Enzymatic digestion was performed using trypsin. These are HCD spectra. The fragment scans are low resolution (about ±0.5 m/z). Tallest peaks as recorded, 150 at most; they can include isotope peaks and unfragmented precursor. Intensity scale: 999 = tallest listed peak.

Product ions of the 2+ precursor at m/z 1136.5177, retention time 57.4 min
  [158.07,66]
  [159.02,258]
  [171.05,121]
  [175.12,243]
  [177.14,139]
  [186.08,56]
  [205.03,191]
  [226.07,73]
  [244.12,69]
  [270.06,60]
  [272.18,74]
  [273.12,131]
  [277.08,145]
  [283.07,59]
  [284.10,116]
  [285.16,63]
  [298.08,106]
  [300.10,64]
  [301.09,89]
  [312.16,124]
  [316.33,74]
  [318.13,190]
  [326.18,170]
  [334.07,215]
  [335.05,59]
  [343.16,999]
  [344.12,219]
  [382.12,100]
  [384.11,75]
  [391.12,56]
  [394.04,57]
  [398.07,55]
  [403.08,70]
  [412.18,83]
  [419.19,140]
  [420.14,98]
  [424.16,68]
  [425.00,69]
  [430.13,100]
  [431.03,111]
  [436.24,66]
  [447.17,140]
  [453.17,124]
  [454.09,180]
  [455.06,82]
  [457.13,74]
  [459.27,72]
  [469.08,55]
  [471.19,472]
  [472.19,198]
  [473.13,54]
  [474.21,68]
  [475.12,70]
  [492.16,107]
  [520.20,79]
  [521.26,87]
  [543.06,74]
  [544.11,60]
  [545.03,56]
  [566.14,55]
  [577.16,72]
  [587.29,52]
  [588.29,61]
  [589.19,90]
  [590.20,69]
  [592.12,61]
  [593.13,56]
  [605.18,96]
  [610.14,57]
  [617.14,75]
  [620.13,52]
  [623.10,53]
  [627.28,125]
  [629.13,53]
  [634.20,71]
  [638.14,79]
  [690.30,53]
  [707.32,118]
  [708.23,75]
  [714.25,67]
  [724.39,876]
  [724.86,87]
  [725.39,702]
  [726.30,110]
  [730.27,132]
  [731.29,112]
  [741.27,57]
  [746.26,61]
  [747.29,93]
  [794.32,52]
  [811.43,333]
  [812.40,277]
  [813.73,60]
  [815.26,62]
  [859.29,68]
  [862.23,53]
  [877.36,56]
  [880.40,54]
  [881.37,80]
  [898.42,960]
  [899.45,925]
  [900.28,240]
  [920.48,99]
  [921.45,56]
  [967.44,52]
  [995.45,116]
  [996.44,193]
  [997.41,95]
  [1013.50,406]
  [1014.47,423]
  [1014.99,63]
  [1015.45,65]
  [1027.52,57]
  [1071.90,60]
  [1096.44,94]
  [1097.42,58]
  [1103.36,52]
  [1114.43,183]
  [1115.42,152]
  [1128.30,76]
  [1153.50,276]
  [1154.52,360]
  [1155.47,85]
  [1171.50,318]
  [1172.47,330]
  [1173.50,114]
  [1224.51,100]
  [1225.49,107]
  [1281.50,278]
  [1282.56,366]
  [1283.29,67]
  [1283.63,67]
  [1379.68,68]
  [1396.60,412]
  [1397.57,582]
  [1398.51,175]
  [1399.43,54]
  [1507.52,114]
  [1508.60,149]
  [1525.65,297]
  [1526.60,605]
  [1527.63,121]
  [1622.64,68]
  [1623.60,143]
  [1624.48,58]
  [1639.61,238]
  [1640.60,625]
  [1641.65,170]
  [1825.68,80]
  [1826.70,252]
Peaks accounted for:
175.12 y1 +R
343.16 y3 +PA
471.19 y4 +Q
627.28 y6 +GV
724.39 y7 +P
811.43 y8 +S
898.42 y9 +S
995.45 y10 +N(-17.03)
1096.44 y11 +T
1153.50 y12 +G
1224.51 y13 +A
1281.50 y14 +G
1396.60 y15 +D
1525.65 y16 +E
1639.61 y17 +N
1825.68 y18 +W
171.05 b2 +IG
318.13 b3 +F
447.17 b4 +E
747.29 b6 +WN
158.07 y1-NH3
326.18 y3-NH3
453.17 y4-H2O
707.32 y7-NH3
794.32 y8-NH3
880.40 y9-H2O
881.37 y9-NH3
1379.68 y15-NH3
1508.60 y16-NH3
1622.64 y17-NH3
300.10 b3-H2O
730.27 b6-NH3
859.29 b7-NH3
419.19 a4
605.18 a5
159.02 imm W
472.19 y4 iso1
1097.42 y11 iso1
Peptide: IGFEWNEDGAGTN(-17.03)SSPGVQPAR (moderate)
Precursor neutral mass: 2271.021 Da